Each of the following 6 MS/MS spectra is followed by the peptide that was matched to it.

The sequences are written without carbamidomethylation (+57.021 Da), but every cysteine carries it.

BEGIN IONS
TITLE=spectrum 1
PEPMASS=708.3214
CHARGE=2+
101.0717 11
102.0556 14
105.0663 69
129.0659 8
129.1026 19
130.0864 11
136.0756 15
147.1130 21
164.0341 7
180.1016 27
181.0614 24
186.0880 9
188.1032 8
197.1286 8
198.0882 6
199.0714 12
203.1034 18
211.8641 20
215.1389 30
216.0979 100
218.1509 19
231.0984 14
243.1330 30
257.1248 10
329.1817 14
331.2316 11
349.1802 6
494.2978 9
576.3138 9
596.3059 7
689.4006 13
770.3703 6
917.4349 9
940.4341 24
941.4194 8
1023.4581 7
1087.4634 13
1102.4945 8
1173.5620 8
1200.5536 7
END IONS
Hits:
1. SQIM(ox)SEDDYLAK (99%)
Assignments: y1 147.1130; y2 218.1509; y3 331.2316; y4 494.2978; y8 940.4341; y9 1087.4634; y10 1200.5536; b2 216.0979; b3 329.1817; y1-H2O 129.1026; y1-NH3 130.0864; y9-CH4SO 1023.4581; b2-H2O 198.0882; b2-NH3 199.0714; a2 188.1032; Q immonium 101.0717; E immonium 102.0556; Y immonium 136.0756

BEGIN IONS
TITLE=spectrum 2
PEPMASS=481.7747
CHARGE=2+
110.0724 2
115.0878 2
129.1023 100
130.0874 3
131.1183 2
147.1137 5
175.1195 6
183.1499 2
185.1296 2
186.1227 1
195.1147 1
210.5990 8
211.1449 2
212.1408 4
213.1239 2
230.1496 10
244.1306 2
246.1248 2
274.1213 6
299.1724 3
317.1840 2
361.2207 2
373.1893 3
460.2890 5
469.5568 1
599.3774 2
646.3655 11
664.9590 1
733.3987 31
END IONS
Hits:
1. TKSWVVSR (99%)
Assignments: y1 175.1195; y3 361.2207; y4 460.2890; y5 646.3655; y6 733.3987; b2 230.1496; b3 317.1840; b2-H2O 212.1408; b2-NH3 213.1239; b3-H2O 299.1724; int(SWV) 373.1893

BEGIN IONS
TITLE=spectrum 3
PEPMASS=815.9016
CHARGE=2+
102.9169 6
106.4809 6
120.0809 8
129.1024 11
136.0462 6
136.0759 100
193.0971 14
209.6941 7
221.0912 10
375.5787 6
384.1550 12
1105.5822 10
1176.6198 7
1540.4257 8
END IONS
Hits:
1. GYYAASISEITQEAK (90%)
Assignments: y10 1105.5822; y11 1176.6198; b2 221.0912; b3 384.1550; y1-H2O 129.1024; a2 193.0971; Y immonium 136.0759

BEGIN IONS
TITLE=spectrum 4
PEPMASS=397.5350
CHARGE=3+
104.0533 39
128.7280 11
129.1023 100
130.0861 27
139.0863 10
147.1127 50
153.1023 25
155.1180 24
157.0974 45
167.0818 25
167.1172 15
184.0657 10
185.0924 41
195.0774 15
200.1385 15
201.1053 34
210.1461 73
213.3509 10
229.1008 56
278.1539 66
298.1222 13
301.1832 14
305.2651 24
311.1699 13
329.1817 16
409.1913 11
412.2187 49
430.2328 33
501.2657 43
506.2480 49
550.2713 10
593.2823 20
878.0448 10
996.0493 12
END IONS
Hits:
1. KAETAPSPMMK (99%)
Assignments: y1 147.1127; y2 278.1539; y3 409.1913; y4 506.2480; y5 593.2823; b2 200.1385; b3 329.1817; b4 430.2328; b5 501.2657; y1-H2O 129.1023; y1-NH3 130.0861; b3-H2O 311.1699; b4-H2O 412.2187; a3 301.1832; int(PS-CO) 157.0974; int(PS-H2O) 167.0818; int(PS) 185.0924; int(PM-CO) 201.1053; int(PM) 229.1008; M immonium 104.0533

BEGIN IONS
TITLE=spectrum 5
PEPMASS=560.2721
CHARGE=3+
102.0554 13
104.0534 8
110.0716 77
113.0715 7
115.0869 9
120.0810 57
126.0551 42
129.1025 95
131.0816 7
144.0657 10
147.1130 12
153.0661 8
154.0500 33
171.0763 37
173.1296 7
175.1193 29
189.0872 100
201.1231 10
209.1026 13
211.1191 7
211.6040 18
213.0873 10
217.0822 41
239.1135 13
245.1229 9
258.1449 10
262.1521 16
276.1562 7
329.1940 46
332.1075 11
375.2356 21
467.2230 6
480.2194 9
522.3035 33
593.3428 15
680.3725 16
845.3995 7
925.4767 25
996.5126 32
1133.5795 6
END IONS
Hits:
1. SEDLTHAGSTSAFLSR (99%)
Assignments: y1 175.1193; y2 262.1521; y3 375.2356; y4 522.3035; y5 593.3428; y6 680.3725; y9 925.4767; y10 996.5126; y11 1133.5795; b2 217.0822; b3 332.1075; y2-NH3 245.1229; a2 189.0872; int(LS-CO) 173.1296; int(LS) 201.1231; int(HA) 209.1026; int(TH-CO) 211.1191; int(TH) 239.1135; int(DLTH) 467.2230; E immonium 102.0554; H immonium 110.0716; F immonium 120.0810

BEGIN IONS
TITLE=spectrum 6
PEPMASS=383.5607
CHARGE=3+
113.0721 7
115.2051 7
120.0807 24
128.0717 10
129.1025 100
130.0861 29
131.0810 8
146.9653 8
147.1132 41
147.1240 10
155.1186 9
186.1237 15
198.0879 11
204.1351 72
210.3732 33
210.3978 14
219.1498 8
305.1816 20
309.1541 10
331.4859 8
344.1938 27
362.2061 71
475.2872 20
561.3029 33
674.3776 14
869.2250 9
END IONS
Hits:
1. KAFVDLLGTGK (99%)
Assignments: y1 147.1132; y2 204.1351; y3 305.1816; y4 362.2061; y5 475.2872; b5 561.3029; b6 674.3776; y1-H2O 129.1025; y1-NH3 130.0861; y2-H2O 186.1237; y4-H2O 344.1938; F immonium 120.0807

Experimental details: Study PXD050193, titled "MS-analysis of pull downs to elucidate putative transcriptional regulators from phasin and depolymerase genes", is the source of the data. Taxonomy: Cupriavidus necator H16. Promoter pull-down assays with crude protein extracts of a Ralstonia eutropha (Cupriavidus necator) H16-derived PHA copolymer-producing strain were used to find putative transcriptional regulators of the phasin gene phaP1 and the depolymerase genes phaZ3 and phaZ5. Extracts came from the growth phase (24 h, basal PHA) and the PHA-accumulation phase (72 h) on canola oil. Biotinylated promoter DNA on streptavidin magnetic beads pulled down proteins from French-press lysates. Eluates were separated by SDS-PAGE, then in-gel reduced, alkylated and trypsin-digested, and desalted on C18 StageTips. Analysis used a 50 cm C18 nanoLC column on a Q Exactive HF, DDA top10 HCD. Proteins were cut into peptides with trypsin. Measurements were performed with Q Exactive HF as the instrument. Peaks come from MaxQuant's processed lists, in which most multiply charged fragments are given as 1+.